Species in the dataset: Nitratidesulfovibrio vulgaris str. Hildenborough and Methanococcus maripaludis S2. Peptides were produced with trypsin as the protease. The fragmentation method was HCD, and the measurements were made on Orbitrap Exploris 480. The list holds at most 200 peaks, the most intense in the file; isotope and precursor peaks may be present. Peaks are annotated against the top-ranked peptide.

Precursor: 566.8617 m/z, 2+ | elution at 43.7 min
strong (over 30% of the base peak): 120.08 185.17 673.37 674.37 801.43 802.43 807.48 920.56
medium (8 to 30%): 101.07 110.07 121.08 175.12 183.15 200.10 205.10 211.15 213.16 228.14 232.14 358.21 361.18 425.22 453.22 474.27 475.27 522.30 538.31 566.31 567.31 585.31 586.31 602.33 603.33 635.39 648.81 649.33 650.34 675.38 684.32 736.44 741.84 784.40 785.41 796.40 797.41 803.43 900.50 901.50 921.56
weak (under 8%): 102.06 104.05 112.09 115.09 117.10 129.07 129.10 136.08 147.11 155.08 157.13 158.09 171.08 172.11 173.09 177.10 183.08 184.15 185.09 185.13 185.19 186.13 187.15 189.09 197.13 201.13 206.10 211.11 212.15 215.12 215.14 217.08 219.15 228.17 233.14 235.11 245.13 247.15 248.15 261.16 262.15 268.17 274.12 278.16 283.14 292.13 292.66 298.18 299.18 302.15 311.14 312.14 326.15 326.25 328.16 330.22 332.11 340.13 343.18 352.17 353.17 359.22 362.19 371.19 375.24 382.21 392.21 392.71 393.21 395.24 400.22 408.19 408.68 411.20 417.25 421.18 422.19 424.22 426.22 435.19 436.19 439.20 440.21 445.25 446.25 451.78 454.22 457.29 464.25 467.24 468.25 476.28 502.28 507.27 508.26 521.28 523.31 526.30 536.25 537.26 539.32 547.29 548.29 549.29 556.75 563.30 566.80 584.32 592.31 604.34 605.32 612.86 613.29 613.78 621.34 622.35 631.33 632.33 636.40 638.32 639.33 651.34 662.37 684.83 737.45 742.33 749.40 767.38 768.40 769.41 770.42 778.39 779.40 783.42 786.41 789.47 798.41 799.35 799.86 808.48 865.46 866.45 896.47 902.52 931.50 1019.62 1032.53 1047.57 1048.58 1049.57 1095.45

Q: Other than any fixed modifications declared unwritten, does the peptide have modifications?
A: No, none.

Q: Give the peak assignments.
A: imm(R-NH3) 112.09, imm(F) 120.08, imm(F) 13C 121.08, y1-NH3 158.09, y1 175.12, a2 185.17, b2 213.16, y2-NH3 245.13, y2 262.15, b3 326.25, y3 375.24, y7-H2O++ 395.24, y8-H2O++ 451.78, y4 522.30, y4 13C 523.31, y5 635.39, y5 13C 636.40, y6 736.44, y6 13C 737.45, y7 807.48, y7 13C 808.48, y8 920.56, y8 13C 921.56, y9 1019.62

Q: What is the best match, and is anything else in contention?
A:
1. LVLATLFLSR	0.99
Likely interfering peptide: FGFSPLFVQAQLEGR (3+, m/z 565.97): b2 205.10, y2 232.14, b3 352.17, y3 361.18, b4 439.20, y4 474.27, b5 536.25, y5 602.33, y6 673.37, b7 796.40, y7 801.43, y8 900.50